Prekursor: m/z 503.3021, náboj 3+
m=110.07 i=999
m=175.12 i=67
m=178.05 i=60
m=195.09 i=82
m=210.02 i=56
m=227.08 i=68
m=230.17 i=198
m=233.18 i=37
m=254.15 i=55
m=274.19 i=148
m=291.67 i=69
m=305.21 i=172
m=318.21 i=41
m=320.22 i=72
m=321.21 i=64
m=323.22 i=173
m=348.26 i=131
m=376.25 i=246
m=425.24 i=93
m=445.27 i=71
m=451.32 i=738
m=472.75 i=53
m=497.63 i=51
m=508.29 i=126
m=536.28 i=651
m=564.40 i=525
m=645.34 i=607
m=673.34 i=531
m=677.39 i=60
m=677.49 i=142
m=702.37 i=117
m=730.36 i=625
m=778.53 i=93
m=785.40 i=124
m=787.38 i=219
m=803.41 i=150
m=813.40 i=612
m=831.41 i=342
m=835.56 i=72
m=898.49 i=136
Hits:
* [+304.2071]-AC[+57.0215]HGTLIK[+304.2071] | near certain
Calculated mass: 1506.8838 Da
Precursor mass error: +0.5 ppm
Cleavages seen: 7 of 7
Species: Rattus norvegicus
Neutral mass: 1506.884 Da
Order not shown by the fragments: none
Identified fragments:
110.07 immonium H
195.09 HG internal
305.21 cleaved tag
348.26 a1+
376.25 b1+
451.32 y1+
472.75 b6++
508.29 a2+
536.28 b2+
564.40 y2+
645.34 a3+
673.34 b3+
677.49 y3+
702.37 a4+
730.36 b4+
778.53 y4+
803.41 a5+
813.40 b5-H2O+
831.41 b5+
835.56 y5+

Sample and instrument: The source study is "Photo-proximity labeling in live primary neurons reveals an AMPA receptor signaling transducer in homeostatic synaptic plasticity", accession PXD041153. Material from Rattus norvegicus was analysed. Photo-proximity labeling with antibody-conjugated flavin photocatalysts was used in live primary rat neurons to biotinylate and recover proteins near the GluA1 subunit of AMPA receptors. Enriched proteins were quantified by TMT multiplexed proteomics to find interactors, leading to a calcium sensor involved in homeostatic plasticity. Sample details: material: primary neurons. Cleavage enzyme: trypsin. Instrument used: Orbitrap Exploris 480. Peaks come from MaxQuant's processed lists, in which most multiply charged fragments are given as 1+.